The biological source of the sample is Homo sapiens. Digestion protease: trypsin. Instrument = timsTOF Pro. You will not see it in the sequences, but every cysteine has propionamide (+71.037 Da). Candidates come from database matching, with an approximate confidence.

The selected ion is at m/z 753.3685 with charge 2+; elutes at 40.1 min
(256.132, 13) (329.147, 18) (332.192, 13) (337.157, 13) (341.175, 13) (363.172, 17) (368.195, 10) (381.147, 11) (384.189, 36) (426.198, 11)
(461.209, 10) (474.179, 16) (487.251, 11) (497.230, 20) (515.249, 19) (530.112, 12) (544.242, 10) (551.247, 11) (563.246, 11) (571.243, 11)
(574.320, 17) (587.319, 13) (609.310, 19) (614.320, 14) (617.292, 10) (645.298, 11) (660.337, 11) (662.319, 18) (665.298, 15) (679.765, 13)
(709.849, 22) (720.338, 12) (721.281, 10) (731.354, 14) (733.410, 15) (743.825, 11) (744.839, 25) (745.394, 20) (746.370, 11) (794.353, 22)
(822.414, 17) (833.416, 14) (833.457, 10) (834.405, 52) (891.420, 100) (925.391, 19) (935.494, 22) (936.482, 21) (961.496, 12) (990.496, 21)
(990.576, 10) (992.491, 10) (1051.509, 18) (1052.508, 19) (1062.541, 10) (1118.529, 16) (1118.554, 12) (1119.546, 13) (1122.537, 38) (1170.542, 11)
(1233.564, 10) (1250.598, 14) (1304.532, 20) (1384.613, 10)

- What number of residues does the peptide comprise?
  A total of 14 residues.

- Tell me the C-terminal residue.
  Lysine, i.e. K.

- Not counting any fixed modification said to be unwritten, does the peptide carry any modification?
  No modification to report.

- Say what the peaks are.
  [(332.192, "y3"), (574.320, "y5"), (936.482, "y8"), (1051.509, "y9"), (1122.537, "y10"), (1250.598, "y11"), (709.849, "y13^2"), (256.132, "b3"), (384.189, "b4"), (1233.564, "y11-17"), (617.292, "y11-17^2"), (744.839, "parent-17^2"), (368.195, "internal PAQA"), (1052.508, "y9 13C")]

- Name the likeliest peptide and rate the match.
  {"SPAQADSQFLENAK": "99%"}